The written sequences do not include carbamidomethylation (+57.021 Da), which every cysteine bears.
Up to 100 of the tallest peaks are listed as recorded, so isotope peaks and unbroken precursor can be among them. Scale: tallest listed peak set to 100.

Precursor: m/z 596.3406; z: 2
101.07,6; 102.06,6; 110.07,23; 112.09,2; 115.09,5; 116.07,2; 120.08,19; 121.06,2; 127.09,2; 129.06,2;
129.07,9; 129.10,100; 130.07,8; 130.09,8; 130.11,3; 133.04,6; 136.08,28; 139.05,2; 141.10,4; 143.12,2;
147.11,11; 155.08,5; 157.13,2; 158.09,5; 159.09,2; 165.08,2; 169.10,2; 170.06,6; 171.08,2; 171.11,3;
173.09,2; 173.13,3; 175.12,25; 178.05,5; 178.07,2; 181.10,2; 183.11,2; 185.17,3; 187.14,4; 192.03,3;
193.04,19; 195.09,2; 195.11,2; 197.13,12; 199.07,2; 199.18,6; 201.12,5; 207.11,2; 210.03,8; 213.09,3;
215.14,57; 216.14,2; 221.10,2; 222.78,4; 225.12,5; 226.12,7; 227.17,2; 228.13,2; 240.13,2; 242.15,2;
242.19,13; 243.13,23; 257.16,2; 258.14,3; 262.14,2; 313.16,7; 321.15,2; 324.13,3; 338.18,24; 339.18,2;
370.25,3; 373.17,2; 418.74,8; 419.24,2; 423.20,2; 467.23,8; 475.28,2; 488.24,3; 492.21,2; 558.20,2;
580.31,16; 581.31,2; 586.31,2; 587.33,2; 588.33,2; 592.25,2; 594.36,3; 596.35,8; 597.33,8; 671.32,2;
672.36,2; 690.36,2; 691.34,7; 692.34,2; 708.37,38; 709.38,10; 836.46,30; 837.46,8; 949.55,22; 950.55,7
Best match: EILKQIEYR
Reliability: 99%
Mods: none
Error: +0.6 ppm
Protein: Deoxynucleoside triphosphate triphosphohydrolase SAMHD1 (SAMHD1, Q9Y3Z3)
Position in protein: 443-451
Taxon: Homo sapiens
Measured neutral mass: 1190.667 Da
Residues whose order the peaks leave open: E1-I2
Matched peaks: 101.07: immonium Q, 102.06: a1, 112.09: immonium R-NH3, 136.08: immonium Y, 158.09: y1-NH3, 175.12: y1, 199.18: IL-CO internal, 215.14: a2, 216.14: a2 M+1, 225.12: b2-H2O, 227.17: IL internal, 242.15: QI internal, 242.19: LK internal, 243.13: b2, 257.16: KQ internal, 321.15: y2-NH3, 338.18: y2, 339.18: y2 M+1, 370.25: LKQ internal, 418.74: y6^2, 419.24: y6^2 M+1, 467.23: y3, 475.28: y7^2, 580.31: y4, 581.31: y4 M+1, 587.33: parent-H2O^2, 594.36: b5-H2O, 690.36: y5-H2O, 691.34: y5-NH3, 692.34: y5-NH3 M+1, 708.37: y5, 709.38: y5 M+1, 836.46: y6, 837.46: y6 M+1, 949.55: y7, 950.55: y7 M+1

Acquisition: The sample under study is from Homo sapiens. Sample details: material: colon tissue; method: LC-MS/MS, Q Exactive HF. Digestion enzyme: trypsin. Fragment ions were generated by HCD.